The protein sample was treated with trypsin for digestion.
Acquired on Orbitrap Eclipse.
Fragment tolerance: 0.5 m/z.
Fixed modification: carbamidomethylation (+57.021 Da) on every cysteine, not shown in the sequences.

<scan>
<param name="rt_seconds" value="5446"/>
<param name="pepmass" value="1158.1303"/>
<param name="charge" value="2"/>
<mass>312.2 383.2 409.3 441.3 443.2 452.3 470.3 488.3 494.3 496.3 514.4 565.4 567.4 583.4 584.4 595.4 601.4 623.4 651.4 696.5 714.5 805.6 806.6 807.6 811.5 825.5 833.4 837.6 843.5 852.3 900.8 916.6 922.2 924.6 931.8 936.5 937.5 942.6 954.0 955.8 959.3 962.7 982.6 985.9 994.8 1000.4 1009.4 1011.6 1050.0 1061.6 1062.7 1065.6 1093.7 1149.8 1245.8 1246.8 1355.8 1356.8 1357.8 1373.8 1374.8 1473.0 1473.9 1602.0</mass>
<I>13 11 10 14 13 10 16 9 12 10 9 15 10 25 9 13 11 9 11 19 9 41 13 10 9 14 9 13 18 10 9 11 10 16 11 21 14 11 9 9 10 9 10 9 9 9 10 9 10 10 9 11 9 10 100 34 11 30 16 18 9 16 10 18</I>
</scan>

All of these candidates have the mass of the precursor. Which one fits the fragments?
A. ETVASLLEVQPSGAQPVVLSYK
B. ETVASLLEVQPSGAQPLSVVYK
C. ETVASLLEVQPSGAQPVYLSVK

The answer is B. The b and y ions that match come to 13 for A, 15 for B and 13 for C.

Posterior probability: 0.99
Ions assigned: b3-H2O at 312.2; b4-H2O at 383.2; y3 at 409.3; b5-H2O at 470.3; b5 at 488.3; b6-H2O at 583.4; b6-H2O isotope at 584.4; y5 at 595.4; b6 at 601.4; y12²⁺ at 623.4; b7-H2O at 696.5; b7 at 714.5; y7 at 805.6; y7 isotope at 806.6; b8-H2O at 825.5; b8 at 843.5; y8-NH3 at 916.6; b9-H2O at 924.6; b9 at 942.6; y10 at 1061.6; y10 isotope at 1062.7; y21²⁺ at 1093.7; y12 at 1245.8; y12 isotope at 1246.8; y13-H2O at 1355.8; y13-NH3 at 1356.8; y13-NH3 isotope at 1357.8; y13 at 1373.8; y13 isotope at 1374.8; y14 at 1473.0; y14 isotope at 1473.9; y15 at 1602.0